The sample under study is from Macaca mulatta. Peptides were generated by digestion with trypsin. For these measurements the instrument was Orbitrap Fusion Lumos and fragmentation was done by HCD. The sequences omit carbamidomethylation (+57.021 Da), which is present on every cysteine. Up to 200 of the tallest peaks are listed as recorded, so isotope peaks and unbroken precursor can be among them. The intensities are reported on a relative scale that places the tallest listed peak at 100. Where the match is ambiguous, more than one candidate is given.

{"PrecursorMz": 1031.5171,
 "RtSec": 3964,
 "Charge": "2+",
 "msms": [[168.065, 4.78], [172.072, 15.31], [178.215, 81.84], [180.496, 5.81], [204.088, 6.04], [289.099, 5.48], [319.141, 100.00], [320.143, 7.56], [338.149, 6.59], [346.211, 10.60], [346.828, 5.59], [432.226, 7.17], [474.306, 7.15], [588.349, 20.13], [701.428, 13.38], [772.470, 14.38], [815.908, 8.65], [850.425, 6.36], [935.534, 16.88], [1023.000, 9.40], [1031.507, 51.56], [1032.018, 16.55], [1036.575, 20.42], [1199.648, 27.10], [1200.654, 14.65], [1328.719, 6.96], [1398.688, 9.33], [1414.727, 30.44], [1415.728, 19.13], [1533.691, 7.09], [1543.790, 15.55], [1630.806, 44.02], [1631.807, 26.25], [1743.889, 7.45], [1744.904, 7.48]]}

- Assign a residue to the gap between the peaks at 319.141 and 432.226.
  The step is 113.085; leucine or isoleucine (L/I) has residue mass 113.084 and matches it.

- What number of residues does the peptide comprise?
  18 residues.

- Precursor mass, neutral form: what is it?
  The expression (m/z − 1.00728) × 2 evaluates to 2061.020 Da.

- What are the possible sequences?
  NGFISESQYTYALNKQAK
Probability correct: 99%

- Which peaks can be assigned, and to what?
  b2 172.072 | b3 319.141 | b3 isotope 320.143 | y3 346.211 | b4 432.226 | y4 474.306 | y5 588.349 | y6 701.428 | y7 772.470 | y14(2+) 815.908 | y8 935.534 | p-NH3(2+) 1023.000 | y9 1036.575 | y10 1199.648 | y10 isotope 1200.654 | y12 1414.727 | y12 isotope 1415.728 | y13 1543.790 | y14 1630.806 | y14 isotope 1631.807 | y15 1743.889 | y15 isotope 1744.904

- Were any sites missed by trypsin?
  1; cleavage was missed after K15.

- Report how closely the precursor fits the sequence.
  The error is +1.4 ppm, given a calculated m/z of 1031.5156.

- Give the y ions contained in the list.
  y3, y4, y5, y6, y7, y8, y9, y10, y12, y13, y14 and y15.